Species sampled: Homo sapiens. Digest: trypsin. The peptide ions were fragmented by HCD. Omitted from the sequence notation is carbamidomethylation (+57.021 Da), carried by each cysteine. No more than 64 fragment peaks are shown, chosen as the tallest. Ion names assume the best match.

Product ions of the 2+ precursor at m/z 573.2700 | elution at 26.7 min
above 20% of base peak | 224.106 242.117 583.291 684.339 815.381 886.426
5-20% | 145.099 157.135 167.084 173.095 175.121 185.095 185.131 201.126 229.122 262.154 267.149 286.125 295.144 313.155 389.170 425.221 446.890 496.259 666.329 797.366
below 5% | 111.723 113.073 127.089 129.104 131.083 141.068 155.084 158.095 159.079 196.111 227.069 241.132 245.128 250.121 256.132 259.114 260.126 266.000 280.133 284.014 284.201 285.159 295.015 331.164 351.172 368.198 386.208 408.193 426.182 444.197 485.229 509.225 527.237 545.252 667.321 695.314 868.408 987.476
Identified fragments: y1 = 175.121; y2 = 262.154; y3 = 425.221; y4 = 496.259; y5 = 583.291; y6 = 684.339; y7 = 815.381; y7 2+ = 408.193; y8 = 886.426; y9 = 987.476; b2 = 159.079; b3 = 260.126; b4 = 331.164; y1-NH3 = 158.095; y2-NH3 = 245.128; y6-H2O = 666.329; y6-NH3 = 667.321; y7-H2O = 797.366; y8-H2O = 868.408; y9-H2O 2+ = 485.229; b2-H2O = 141.068; b3-H2O = 242.117; b4-H2O = 313.155; b5-H2O = 444.197; b6-H2O = 545.252; a2 = 131.083; int TA-CO = 145.099; int TA-H2O = 155.084; int TA = 173.095
Shortlist:
* GTTAMTSAYSR (0.99)
PTMs: none; Mass error: +6.3 ppm; Protein match: Melanoma-associated antigen B4 (MAGEB4, O15481); Residues: 326-336; Taxon: Homo sapiens; Observed mass: 1144.525 Da